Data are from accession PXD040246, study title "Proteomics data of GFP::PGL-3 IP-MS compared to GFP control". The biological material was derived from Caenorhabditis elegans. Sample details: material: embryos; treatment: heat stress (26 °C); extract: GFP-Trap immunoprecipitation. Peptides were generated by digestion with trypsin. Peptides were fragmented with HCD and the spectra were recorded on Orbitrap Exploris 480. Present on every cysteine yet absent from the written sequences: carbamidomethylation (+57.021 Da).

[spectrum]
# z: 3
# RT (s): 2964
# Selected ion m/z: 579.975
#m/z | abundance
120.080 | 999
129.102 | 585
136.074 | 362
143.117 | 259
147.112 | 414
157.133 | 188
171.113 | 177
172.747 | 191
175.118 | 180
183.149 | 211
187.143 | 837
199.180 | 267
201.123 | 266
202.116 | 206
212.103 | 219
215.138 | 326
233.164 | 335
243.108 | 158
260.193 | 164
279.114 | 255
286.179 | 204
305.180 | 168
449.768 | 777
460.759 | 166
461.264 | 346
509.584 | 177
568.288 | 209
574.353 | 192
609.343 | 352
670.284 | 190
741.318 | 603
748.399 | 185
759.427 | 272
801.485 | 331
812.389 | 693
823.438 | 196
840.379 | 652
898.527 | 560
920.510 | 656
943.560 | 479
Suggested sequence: NQLEYAVPGGLIGVGTK with a sodium ion in place of a proton (+21.982 Da) (unlocalised)
Estimated confidence: probable
Competing matches: none in contention
Fragment assignments: y10++ 449.768 | a7+ 812.389 | b7+ 840.379 | b6+ 741.318 | y1-H2O+ 129.102 | y10+ 898.527 | y1+ 147.112 | Imm-Y 136.074 | y5+ 461.264 | y9+ 801.485 | int(PGG) 212.103 | y6+ 574.353 | b5+ 670.284 | y15++ 748.399 | y3+ 305.180 | b2+ 243.108